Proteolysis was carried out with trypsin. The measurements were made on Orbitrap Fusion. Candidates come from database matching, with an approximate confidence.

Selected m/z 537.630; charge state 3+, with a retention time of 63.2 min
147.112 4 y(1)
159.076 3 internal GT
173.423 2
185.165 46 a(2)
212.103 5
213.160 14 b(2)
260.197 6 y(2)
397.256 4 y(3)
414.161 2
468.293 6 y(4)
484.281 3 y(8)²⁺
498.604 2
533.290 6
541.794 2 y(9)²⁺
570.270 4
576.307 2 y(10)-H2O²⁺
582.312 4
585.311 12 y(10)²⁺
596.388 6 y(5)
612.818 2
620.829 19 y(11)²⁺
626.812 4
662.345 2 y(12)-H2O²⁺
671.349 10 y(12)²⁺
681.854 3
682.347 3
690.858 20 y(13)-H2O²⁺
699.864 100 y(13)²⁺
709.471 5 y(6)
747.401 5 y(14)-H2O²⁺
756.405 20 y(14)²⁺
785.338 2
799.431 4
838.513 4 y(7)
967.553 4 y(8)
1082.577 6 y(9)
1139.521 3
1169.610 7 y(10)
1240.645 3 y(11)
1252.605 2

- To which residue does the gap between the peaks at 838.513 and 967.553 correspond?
  The residue mass of glutamate (E) is 129.043, which matches the gap of 129.040.

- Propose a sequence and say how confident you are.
  - VLGTASDEELKAHLK [99%]

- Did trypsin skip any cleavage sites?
  The peptide has 1, after K11.

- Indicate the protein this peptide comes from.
  Uroporphyrinogen decarboxylase (ABID13_002836, A0A3E2VSA2, Enterocloster citroniae), residues 280 to 294.

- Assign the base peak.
  For m/z 699.864, the assignment is y(13)²⁺: the last 13 residues (GTASDEELKAHLK), charge 2+.

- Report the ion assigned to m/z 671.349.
  The signal at m/z 671.349 corresponds to y(12)²⁺, namely the last 12 residues (TASDEELKAHLK), charge 2+.